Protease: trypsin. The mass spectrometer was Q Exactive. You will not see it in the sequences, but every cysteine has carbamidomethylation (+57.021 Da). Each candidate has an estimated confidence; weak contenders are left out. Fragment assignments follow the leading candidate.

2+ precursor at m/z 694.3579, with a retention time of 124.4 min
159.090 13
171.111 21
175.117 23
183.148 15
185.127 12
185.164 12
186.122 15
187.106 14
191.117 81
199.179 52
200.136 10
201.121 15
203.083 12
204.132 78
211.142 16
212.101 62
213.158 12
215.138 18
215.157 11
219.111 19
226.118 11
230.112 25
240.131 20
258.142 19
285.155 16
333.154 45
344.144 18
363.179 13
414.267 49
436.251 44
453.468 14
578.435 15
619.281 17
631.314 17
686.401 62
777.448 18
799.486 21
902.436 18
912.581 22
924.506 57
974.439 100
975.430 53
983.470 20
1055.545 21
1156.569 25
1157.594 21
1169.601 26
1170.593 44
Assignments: {"186.122": "y2-H2O", "187.106": "y2-NH3", "191.117": "a2", "204.132": "y2", "219.111": "b2", "333.154": "b3", "414.267": "y4", "777.448": "y7", "924.506": "y8", "974.439": "b8", "1055.545": "y9", "1169.601": "y10"}
Peptide candidates:
#1 AFNMFILDPIGK with a sodium ion in place of a proton (+21.982 Da) (unlocalised) | 90%